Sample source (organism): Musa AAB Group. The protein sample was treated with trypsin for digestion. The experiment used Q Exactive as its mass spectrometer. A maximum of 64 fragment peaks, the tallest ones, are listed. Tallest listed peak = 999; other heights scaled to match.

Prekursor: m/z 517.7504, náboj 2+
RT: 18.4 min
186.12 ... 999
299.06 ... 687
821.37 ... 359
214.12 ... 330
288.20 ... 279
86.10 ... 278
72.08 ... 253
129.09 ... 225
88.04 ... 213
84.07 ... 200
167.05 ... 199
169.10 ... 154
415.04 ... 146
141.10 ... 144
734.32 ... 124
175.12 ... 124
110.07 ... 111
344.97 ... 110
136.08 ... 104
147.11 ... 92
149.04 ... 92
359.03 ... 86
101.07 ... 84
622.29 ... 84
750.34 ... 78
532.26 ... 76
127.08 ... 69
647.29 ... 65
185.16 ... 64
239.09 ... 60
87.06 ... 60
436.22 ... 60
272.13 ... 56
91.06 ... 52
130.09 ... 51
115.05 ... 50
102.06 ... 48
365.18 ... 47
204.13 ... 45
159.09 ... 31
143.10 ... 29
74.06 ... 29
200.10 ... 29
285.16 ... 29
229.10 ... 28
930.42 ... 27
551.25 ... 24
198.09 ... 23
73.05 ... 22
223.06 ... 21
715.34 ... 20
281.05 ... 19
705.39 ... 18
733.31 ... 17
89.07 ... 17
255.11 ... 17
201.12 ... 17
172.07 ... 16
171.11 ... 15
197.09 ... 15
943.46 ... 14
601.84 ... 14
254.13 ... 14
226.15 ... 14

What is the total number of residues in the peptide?
Length: 10 residues.

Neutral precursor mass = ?
That works out to 1033.486 Da: (m/z − 1.00728) × 2.

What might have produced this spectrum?
NVAQADASMK
Reliability: 99%

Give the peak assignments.
| m/z | ion |
|---|---|
| 72.08 | V immonium |
| 88.04 | D immonium |
| 101.07 | Q immonium |
| 130.09 | y1-NH3 |
| 147.11 | y1 |
| 186.12 | a2 |
| 197.09 | b2-NH3 |
| 214.12 | b2 |
| 285.16 | b3 |
| 365.18 | y3 |
| 436.22 | y4 |
| 551.25 | y5 |
| 622.29 | y6 |
| 733.31 | y7-NH3 |
| 750.34 | y7 |
| 821.37 | y8 |

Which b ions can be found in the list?
b2 and b3.

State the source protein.
D-3-phosphoglycerate dehydrogenase (GSMUA_310450.1, A0A804KTL0, Musa acuminata), residues 188 to 197 (shared; other genes: 3).

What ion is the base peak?
Peak at m/z 186.12, assigned a2: the first 2 residues (NV), charge 1+, minus CO.